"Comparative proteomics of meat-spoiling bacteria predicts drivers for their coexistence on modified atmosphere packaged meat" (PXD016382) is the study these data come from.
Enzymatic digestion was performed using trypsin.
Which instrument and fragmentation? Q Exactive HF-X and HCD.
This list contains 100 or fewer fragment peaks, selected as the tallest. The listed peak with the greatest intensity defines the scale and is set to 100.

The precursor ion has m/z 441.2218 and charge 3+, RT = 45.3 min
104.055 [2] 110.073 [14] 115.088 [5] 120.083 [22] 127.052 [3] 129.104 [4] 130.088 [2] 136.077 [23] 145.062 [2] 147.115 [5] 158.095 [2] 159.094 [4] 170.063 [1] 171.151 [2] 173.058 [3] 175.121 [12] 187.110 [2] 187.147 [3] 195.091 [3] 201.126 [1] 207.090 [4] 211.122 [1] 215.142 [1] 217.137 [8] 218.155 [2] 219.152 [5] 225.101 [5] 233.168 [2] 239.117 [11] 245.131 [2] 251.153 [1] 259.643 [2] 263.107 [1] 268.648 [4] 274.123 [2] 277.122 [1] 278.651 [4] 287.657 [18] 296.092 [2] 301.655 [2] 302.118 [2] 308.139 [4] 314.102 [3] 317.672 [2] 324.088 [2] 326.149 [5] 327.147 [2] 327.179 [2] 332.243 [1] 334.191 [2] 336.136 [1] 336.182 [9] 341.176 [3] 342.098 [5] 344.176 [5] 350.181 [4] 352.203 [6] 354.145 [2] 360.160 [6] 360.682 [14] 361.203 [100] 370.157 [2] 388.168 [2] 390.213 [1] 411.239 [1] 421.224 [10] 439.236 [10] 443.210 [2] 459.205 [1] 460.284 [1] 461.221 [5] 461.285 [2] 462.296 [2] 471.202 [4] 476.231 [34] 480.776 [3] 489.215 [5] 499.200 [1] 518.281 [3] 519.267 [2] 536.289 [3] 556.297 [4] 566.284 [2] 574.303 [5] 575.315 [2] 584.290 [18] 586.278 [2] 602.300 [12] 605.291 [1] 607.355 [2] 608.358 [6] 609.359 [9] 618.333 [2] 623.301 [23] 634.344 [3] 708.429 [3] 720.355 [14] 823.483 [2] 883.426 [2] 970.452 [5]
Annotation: y1 +R at 175.121, y2 +W at 361.203, y3 +D at 476.231, y4 +F at 623.301, y5 +P at 720.355, y5 2+ at 360.682, y6 +Y at 883.426, y7 +S at 970.452, b2 +IT at 215.142, b3 +H at 352.203, b4 +S at 439.236, b5 +Y at 602.300, b5 2+ at 301.655, b6 2+ +P at 350.181, y1-NH3 at 158.095, y2-NH3 at 344.176, y3-NH3 at 459.205, y4-H2O at 605.291, b3-H2O at 334.191, b4-H2O at 421.224, b5-H2O at 584.290, b6-H2O 2+ at 341.176, a2 at 187.147, a4 at 411.239, a5 at 574.303, internal HS-H2O at 207.090, internal TH-CO at 211.122, internal PF-CO at 217.137, internal HS at 225.101, internal TH at 239.117, internal PF at 245.131, internal FD at 263.107, internal DW-CO at 274.123, internal DW at 302.118, internal THS-H2O at 308.139, internal THS at 326.149, internal PFD at 360.160, internal HSY-H2O at 370.157, internal HSY at 388.168, internal THSY at 489.215, imm. H at 110.073, imm. F at 120.083, imm. Y at 136.077, imm. W at 159.094
Sequence: ITHSYPFDWR (secure, 99%)
Modifications: none | Precursor mass error: +13.9 ppm | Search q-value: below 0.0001 | Observed mass: 1320.644 Da | Order not shown by the fragments: I1-T2